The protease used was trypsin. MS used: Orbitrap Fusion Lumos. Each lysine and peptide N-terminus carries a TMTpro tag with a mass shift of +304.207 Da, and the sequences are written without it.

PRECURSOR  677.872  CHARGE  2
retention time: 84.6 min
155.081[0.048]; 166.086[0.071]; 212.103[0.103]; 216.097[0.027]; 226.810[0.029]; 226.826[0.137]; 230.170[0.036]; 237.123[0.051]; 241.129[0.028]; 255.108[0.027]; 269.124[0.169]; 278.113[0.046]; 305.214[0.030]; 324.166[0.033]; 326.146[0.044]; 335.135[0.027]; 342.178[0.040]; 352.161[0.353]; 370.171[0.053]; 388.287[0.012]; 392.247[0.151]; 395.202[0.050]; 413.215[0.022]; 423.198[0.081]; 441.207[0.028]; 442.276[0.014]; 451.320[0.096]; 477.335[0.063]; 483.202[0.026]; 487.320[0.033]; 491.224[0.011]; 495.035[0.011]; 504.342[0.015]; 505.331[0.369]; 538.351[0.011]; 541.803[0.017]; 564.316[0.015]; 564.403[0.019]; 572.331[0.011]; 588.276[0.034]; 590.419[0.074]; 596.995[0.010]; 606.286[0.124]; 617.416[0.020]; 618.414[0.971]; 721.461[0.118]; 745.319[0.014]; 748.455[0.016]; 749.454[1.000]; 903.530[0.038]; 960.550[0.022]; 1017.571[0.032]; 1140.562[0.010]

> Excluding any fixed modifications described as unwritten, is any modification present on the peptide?
Negative.

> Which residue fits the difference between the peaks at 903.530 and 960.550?
Difference 57.020, in line with glycine (G) (residue mass 57.021).

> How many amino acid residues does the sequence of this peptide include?
11 residues long.

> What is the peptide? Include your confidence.
SILMPGGGTAF - near certain, 99%

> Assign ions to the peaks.
155.081  PG internal
166.086  y1
212.103  PGG internal
216.097  GGT internal
237.123  y2
269.124  PGGG internal
305.214  cleaved tag
370.171  PGGGT internal
392.247  b1
441.207  PGGGTA internal
477.335  a2
487.320  b2-H2O
491.224  y6-H2O
505.331  b2
588.276  y7-H2O
590.419  a3
606.286  y7
618.414  b3
721.461  a4
749.454  b4
903.530  b6
960.550  b7
1017.571  b8